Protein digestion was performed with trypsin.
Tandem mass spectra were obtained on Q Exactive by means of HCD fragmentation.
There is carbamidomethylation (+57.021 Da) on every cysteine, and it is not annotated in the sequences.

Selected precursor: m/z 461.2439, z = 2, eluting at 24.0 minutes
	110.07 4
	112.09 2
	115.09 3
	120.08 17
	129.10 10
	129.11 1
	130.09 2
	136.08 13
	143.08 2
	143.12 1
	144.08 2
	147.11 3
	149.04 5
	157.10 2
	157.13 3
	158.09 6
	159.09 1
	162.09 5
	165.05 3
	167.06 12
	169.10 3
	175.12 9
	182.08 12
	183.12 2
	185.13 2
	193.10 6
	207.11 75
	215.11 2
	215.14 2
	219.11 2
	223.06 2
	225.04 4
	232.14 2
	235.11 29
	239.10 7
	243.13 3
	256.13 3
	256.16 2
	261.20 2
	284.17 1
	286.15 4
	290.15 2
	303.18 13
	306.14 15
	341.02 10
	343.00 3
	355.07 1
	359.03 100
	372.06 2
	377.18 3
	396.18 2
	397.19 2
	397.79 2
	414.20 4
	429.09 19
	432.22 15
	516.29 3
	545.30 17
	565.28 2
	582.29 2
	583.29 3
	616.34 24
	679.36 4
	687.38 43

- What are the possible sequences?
  * SFAAIEAGR, 99%

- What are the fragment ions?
  Imm-R-NH3 112.09, internal AA-CO 115.09, Imm-F 120.08, Imm-R 129.11, internal AA 143.08, internal AI-CO 157.13, y(1)-NH3 158.09, y(1) 175.12, internal AI 185.13, a(2) 207.11, y(2)-NH3 215.11, internal IE-CO 215.14, internal FA 219.11, y(2) 232.14, b(2) 235.11, internal IE 243.13, internal AAI 256.16, y(3)-NH3 286.15, internal FAA 290.15, y(3) 303.18, b(3) 306.14, b(4) 377.18, y(4) 432.22, y(5) 545.30, y(6) 616.34, y(7) 687.38

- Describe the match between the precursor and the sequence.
  Against the calculated m/z of 461.2431, the error is +1.8 ppm.

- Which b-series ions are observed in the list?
  b2, b3 and b4.